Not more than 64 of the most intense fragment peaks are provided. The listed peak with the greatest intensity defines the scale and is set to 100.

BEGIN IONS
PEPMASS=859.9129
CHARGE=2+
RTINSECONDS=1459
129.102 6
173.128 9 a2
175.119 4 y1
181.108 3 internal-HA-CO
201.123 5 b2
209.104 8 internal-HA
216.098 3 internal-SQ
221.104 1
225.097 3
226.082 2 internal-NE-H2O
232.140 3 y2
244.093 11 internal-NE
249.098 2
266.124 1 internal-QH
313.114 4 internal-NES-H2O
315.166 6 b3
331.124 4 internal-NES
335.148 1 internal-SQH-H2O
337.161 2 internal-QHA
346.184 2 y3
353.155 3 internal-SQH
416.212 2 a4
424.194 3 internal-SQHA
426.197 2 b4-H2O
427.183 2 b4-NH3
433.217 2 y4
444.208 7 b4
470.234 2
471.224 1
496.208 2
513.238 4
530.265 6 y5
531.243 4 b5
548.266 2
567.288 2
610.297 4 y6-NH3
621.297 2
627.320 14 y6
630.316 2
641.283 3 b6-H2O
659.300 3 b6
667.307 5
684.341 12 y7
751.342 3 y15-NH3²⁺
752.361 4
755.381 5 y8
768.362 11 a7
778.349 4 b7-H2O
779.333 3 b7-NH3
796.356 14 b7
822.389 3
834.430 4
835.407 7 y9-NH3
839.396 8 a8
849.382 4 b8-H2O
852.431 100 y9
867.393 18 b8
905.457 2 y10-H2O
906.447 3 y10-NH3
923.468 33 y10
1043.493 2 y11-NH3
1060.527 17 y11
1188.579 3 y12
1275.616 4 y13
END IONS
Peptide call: SLNESQHAPAGPPSNGR
Estimated confidence: 0.99
Modifications: none
Matched intensity: 90%
Bond coverage: 15 of 16
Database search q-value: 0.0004
Order taken from the database: S1-L2

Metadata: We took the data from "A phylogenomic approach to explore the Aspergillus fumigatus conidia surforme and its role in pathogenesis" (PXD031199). Conditions of this sample: material: conidial surface peptides (trypsin shaving); medium: potato dextrose agar. Digestion: trypsin. The mass spectrometer used for acquisition was Q Exactive HF.